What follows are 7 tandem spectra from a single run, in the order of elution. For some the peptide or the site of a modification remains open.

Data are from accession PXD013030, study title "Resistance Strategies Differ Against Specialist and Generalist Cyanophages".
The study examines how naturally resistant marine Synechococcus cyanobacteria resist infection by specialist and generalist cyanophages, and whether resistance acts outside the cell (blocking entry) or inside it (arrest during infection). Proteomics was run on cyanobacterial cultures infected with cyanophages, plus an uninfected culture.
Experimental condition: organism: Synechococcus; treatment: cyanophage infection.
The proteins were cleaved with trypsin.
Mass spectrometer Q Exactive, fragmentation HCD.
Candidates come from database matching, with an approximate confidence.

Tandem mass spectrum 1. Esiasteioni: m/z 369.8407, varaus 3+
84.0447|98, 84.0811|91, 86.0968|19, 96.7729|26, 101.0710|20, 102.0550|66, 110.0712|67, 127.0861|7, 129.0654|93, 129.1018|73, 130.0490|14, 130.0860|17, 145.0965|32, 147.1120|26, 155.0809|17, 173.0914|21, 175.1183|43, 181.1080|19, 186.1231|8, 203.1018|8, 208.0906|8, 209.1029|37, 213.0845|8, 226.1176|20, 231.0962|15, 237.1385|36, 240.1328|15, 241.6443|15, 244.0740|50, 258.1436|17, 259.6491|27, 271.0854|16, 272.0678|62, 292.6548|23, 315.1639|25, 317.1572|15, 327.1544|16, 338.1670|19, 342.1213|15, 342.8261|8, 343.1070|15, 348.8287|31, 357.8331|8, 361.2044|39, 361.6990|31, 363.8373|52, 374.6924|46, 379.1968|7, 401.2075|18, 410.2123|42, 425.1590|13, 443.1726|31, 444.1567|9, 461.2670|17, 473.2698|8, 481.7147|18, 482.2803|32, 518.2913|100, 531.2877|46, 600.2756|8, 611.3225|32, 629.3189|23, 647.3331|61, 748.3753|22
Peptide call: QC[Carbamidomethyl]ATEGK[Carbamidomethyl]EK
Certainty: possible, 60%
Other possibilities: QC[Carbamidomethyl]ATEGKE[Carbamidomethyl]K - unlikely, 15%
Peak labels under the best match: 518.2913 y4, 84.0447 imm E-H2O, 84.0811 imm K-NH3, 129.1018 y1-H2O, 102.0550 imm E, 272.0678 b2-NH3, 647.3331 y5, 363.8373 precursor-H2O+++, 374.6924 y6++, 410.2123 y7++, 443.1726 b4-H2O, 259.6491 y4++, 147.1120 y1, 315.1639 y5-H2O++, 629.3189 y5-H2O, 748.3753 y6, 101.0710 a1, 401.2075 y7-H2O++, 481.7147 y8-NH3++, 461.2670 y3, 258.1436 y2-H2O, 130.0860 y1-NH3, 271.0854 b2-H2O, 327.1544 y8+++, 343.1070 b3-NH3, 342.1213 b3-H2O, 444.1567 b4-NH3

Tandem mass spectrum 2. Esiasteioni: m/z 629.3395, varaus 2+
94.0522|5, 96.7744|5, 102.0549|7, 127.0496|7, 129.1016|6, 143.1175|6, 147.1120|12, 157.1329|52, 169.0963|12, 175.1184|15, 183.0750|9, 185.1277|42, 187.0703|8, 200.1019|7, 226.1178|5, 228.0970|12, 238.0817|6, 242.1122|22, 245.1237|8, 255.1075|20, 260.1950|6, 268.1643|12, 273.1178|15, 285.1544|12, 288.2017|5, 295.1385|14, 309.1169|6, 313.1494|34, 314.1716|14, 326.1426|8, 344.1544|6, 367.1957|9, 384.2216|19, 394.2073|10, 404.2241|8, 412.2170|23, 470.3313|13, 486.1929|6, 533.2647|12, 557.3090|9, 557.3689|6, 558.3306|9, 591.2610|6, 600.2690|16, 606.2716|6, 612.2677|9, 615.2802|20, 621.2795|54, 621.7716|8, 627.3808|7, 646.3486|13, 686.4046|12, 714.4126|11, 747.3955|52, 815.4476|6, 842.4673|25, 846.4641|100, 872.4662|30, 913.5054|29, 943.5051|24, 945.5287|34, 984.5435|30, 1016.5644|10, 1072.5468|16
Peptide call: SGPAVVTLE[Carbamidomethyl]TAR
Certainty: possible, 45%
Other possibilities: nothing close
Peak labels: 846.4641 y7, 747.3955 y6, 313.1494 b4, 945.5287 y8, 412.2170 b5, 242.1122 b3, 384.2216 a5, 175.1184 y1, 295.1385 b4-H2O, 646.3486 y5, 533.2647 y4, 285.1544 a4, 268.1643 internal-PAV, 1016.5644 y9, 394.2073 b5-H2O, 557.3090 y10++, 127.0496 b2-H2O, 226.1178 internal-GPA

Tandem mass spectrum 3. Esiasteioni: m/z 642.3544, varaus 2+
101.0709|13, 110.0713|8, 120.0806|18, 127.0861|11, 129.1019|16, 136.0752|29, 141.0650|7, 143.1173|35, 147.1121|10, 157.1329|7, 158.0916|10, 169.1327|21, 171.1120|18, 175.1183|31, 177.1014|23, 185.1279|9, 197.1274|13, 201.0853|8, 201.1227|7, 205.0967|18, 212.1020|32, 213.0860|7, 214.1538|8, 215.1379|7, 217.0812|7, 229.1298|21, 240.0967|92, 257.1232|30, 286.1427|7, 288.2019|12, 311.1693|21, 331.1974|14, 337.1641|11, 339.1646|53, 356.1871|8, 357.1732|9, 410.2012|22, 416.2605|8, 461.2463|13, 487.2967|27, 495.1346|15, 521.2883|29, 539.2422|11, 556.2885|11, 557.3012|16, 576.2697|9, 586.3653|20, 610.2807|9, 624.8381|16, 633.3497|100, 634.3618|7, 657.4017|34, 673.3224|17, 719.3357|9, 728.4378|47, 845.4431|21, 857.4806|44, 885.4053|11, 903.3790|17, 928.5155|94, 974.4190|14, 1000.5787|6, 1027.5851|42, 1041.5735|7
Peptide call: unassigned

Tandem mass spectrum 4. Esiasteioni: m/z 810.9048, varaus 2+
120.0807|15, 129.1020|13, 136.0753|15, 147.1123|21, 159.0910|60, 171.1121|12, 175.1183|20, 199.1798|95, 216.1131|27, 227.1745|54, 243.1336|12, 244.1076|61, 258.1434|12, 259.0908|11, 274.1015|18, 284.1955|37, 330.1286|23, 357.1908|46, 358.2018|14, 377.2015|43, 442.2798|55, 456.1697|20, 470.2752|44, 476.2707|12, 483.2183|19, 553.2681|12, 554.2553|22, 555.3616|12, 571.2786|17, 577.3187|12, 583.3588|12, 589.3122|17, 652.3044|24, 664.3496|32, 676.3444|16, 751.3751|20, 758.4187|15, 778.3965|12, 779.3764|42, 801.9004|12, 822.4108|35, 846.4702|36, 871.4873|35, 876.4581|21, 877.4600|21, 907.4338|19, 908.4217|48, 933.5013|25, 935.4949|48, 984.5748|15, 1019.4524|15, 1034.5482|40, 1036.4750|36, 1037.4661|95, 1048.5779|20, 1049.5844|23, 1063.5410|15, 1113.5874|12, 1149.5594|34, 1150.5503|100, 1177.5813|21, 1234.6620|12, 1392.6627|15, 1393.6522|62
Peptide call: EEAINWSLSGPM[Oxidation]LR with an M+2 precursor
Certainty: possible, 55%
Other possibilities: nothing close
Peak labels: 159.0910 imm W, 330.1286 b3, 877.4600 y8 iso1, 876.4581 y8, 175.1183 y1, 589.3122 y5, 676.3444 y6, 259.0908 b2

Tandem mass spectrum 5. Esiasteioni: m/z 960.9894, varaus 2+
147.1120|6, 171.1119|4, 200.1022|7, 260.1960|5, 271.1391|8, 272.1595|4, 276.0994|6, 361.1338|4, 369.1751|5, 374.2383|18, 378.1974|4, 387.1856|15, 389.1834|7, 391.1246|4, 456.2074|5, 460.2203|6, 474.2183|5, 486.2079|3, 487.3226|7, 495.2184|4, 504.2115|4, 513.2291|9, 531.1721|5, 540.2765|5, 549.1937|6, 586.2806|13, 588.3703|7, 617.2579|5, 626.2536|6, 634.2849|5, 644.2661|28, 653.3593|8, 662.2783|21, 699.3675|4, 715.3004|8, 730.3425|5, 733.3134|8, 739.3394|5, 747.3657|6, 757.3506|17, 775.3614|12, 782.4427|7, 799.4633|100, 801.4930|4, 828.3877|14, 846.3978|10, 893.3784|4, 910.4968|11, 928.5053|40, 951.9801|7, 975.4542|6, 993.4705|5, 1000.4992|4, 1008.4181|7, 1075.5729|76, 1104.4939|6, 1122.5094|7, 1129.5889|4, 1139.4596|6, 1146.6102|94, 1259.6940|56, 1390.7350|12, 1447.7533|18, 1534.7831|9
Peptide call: no peptide assigned

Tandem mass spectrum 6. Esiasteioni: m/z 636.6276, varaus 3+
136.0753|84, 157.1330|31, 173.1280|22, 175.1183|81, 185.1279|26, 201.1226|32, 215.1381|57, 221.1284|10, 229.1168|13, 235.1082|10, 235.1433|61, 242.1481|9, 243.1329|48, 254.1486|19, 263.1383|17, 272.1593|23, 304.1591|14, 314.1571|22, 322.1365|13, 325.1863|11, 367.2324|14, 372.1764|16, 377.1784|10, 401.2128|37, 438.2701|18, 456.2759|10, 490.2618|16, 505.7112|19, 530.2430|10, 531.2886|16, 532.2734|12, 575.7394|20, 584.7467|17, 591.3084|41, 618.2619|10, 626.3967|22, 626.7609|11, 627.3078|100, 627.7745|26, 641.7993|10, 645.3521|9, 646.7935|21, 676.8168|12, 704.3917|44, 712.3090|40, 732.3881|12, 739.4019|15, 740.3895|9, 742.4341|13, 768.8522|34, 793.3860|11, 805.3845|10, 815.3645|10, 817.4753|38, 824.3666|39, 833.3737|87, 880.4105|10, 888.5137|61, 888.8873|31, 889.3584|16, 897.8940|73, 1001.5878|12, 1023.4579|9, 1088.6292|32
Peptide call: IEELMAAVDASIPEPER with a calcium ion in place of two protons (+37.947 Da); the site is not settled
Certainty: probable, 90%
Other possibilities: nothing close
Peak labels: 627.3078 y5, 833.3737 y15++, 175.1183 y1, 897.8940 y16++, 215.1381 a2, 243.1329 b2, 712.3090 y13++, 824.3666 y15-H2O++, 401.2128 y3, 768.8522 y14++, 201.1226 internal-SI, 888.8873 y16-H2O++, 272.1593 internal-ASI, 314.1571 y5++, 173.1280 internal-SI-CO, 646.7935 y12++, 254.1486 internal-ASI-H2O, 372.1764 b3, 304.1591 y2, 242.1481 internal-AAV, 740.3895 y6

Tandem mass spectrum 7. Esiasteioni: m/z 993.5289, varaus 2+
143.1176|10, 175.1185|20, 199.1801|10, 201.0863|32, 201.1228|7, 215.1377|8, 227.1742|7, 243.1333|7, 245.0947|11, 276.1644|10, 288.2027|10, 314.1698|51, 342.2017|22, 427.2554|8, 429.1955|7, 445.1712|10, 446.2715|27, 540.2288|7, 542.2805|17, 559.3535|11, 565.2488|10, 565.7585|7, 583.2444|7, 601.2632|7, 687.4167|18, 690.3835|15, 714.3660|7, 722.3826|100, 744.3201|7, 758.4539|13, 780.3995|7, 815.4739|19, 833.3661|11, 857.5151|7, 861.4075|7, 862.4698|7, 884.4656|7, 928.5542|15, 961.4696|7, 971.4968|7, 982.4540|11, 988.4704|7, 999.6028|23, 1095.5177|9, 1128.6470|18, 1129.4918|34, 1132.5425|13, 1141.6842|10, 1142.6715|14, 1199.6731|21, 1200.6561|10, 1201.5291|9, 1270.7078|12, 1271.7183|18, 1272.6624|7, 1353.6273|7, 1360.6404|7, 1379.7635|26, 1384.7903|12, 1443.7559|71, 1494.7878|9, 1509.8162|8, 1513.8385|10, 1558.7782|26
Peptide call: AELLDPM[Oxidation]AEALQQLGLTR with an M+1 precursor
Certainty: probable, 85%
Other possibilities: nothing close
Peak labels: 722.3826 y13++, 1443.7559 y13, 314.1698 b3, 201.0863 b2, 446.2715 y4, 1379.7635 y13-CH4SO, 1558.7782 y14, 999.6028 y9, 342.2017 internal-LLD, 1199.6731 y11, 175.1185 y1, 815.4739 y7, 687.4167 y6, 1128.6470 y10, 542.2805 b5, 690.3835 y13-CH4SO++, 928.5542 y8, 559.3535 y5, 245.0947 internal-PM[Oxidation], 276.1644 y2, 445.1712 internal-PM[Oxidation]AE, 199.1801 internal-LL-CO, 1494.7878 y14-CH4SO, 215.1377 internal-LT, 427.2554 b4, 243.1333 internal-EL, 884.4656 y16-NH3++, 227.1742 internal-LL